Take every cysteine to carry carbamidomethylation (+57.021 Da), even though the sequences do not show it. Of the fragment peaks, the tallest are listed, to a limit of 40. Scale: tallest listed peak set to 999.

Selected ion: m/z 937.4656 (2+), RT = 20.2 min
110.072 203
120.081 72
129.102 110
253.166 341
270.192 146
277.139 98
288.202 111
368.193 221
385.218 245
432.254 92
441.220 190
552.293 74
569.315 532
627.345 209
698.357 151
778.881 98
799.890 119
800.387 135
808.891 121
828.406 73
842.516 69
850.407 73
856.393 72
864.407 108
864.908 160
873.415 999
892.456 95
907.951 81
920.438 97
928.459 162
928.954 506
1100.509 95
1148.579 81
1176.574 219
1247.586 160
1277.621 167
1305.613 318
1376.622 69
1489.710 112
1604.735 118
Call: IRDLEFCLEEHREK
Probability correct: 0.99
Calculated monoisotopic mass: 1872.9152 Da; Intensity explained: 69%; Bonds covered: 10 of 13; Protein: Liprin-beta-1 (PPFIBP1, Q86W92); Protein's organism: Homo sapiens; Precursor neutral mass: 1872.917 Da; Order taken from the database: I1-R2, C7-E9
Annotation:
| m/z | ion |
|---|---|
| 432.25 | y3+ |
| 569.32 | y4+ |
| 698.36 | y5+ |
| 1100.51 | y8+ |
| 1247.59 | y9+ |
| 1376.62 | y10+ |
| 1489.71 | y11+ |
| 1604.74 | y12+ |
| 270.19 | b2+ |
| 385.22 | b3+ |
| 627.35 | b5+ |
| 1176.57 | b9+ |
| 1305.61 | b10+ |
| 799.89 | b12++ |
| 864.41 | b13++ |
| 129.10 | y1-H2O+ |
| 552.29 | y4-NH3+ |
| 253.17 | b2-NH3+ |
| 368.19 | b3-NH3+ |
| 1148.58 | a9+ |
| 1277.62 | a10+ |
| 928.46 | parent-H2O++ |
| 928.95 | parent-NH3++ |
| 110.07 | immonium H |
| 120.08 | immonium F |
| 800.39 | b12++ M+1 |
| 864.91 | b13++ M+1 |

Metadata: The sample originates from Homo sapiens. Experimental condition: strain: SW480; material: cells; health: colon carcinoma; treatment: KP1339; extract: cytoplasmic fraction; method: Q Exactive shotgun proteomics. Digest: trypsin. Note that fragmentation was by HCD.